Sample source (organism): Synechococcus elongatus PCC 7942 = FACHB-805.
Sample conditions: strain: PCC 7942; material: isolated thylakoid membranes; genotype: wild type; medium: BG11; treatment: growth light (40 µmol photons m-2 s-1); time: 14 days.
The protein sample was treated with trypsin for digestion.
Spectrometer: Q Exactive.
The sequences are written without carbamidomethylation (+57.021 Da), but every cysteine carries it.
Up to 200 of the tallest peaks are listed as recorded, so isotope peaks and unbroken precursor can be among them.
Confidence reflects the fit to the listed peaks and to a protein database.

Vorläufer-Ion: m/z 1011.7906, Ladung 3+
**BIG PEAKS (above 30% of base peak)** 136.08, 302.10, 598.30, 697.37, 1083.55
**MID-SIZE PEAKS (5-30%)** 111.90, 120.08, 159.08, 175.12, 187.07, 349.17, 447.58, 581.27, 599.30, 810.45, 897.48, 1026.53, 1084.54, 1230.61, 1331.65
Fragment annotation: 120.08 (imm F), 136.08 (imm Y), 159.08 (a2), 175.12 (y1), 187.07 (b2), 302.10 (b3), 581.27 (y4-NH3), 598.30 (y4), 599.30 (y4 M+1), 697.37 (y5), 810.45 (y6), 897.48 (y7), 1026.53 (y8), 1083.55 (y9), 1084.54 (y9 M+1), 1230.61 (y10), 1331.65 (y11)
Ranked matches: {"DADVDSYIDSSEYLETFGESIVPYYR": "90%"}
Mods: none
Chemical formula: C136H193N29O50
Calculated mass: 3032.3451 Da
Cleavages seen: 11 of 25
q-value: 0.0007
Neutral mass: 3032.350 Da
Peptide ends: one end was not made by the enzyme
Stretches of unproven order: D1-A2, V4-E15, P23-Y25